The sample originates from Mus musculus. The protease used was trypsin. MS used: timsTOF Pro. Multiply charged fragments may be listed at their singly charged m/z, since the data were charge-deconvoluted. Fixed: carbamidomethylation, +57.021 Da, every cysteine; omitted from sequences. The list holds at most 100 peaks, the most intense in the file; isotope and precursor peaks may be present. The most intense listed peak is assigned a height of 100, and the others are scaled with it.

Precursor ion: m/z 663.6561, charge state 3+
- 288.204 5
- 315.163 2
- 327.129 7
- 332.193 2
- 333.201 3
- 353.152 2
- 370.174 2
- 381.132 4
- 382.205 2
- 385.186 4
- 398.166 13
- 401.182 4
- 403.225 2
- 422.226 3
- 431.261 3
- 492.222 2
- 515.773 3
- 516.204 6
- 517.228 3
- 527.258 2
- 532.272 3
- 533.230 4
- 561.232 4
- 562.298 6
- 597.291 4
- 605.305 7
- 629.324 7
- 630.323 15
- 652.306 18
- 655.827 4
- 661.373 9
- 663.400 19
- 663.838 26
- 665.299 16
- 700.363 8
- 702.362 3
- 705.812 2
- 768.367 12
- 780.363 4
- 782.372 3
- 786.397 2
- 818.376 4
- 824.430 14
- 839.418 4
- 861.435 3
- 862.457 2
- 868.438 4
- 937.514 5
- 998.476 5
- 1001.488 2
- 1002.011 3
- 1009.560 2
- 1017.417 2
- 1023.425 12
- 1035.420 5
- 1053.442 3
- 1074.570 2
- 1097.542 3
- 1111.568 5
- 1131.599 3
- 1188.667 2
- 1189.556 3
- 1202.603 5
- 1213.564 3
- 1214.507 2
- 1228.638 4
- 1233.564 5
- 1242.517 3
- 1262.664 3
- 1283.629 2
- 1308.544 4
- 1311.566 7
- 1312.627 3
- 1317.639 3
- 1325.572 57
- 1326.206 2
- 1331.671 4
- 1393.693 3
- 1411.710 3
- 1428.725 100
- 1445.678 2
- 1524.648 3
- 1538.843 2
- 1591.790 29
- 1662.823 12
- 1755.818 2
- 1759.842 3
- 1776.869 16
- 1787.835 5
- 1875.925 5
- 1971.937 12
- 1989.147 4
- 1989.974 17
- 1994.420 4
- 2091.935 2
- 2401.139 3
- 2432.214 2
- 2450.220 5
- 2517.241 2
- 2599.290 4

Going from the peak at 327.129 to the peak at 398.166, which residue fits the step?
They sit 71.037 apart, and that matches alanine (A) (residue mass 71.037).

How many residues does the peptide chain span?
A total of 17 residues.

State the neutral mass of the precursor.
By the relation M = (m/z − 1.00728) × 3, M is 1987.946 Da.

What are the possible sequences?
1) DPNAYPQEHLYVMVNAK - very high

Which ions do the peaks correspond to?
y3-NH3 = 315.163; b3 = 327.129; y3 = 332.193; a4 = 370.174; b4 = 398.166; y4 = 431.261; int. PQEH = 492.222; a5 = 533.230; b5 = 561.232; y5 = 562.298; int. PQEHL = 605.305; y6 = 661.373; b12-NH3++ = 705.812; int. PQEHLY = 768.367; y7 = 824.430; y8 = 937.514; b9-NH3 = 1035.420; y9 = 1074.570; b11-NH3 = 1311.566; y11 = 1331.671; y12-NH3 = 1411.710; y12 = 1428.725; y13 = 1591.790; y14 = 1662.823; y15-NH3 = 1759.842; y15 = 1776.869